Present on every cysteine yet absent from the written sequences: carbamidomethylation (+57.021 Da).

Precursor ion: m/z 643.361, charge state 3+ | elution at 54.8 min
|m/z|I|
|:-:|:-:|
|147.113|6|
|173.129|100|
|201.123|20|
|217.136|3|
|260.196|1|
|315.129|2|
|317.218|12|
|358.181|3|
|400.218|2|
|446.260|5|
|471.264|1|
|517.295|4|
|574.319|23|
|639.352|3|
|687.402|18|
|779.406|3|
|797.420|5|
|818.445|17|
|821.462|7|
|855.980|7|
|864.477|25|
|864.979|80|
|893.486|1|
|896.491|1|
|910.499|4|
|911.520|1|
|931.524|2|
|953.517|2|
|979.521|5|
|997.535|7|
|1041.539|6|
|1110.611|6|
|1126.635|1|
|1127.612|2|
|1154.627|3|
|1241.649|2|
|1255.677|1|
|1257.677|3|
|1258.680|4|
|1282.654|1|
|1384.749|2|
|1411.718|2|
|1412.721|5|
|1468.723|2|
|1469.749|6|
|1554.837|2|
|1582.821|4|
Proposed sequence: TVSGGRLPAGTLMLGAEGIK (high, 99%)
Protein: Serine/threonine-protein phosphatase (SMACR_02648, A0A8S9A841) | Residues: 478-497 | Residues the ladder does not order: T1-V2, S3-L7, P8-G10
Marked peaks: 147.113 = y1, 173.129 = a2, 201.123 = b2, 260.196 = y2, 315.129 = internal GAEG, 317.218 = y3, 358.181 = internal SGGR, 446.260 = y4, 517.295 = y5, 574.319 = y6, 687.402 = y7, 797.420 = b17-H2O++, 818.445 = y8, 821.462 = b9-H2O, 864.477 = y18++, 896.491 = b10, 931.524 = y9, 979.521 = b11-H2O, 997.535 = b11, 1110.611 = b12, 1241.649 = b13, 1257.677 = y13, 1258.680 = y13 M+1

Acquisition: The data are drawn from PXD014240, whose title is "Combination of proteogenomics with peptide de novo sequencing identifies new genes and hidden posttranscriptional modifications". organism=Sordaria macrospora. The protease used was trypsin.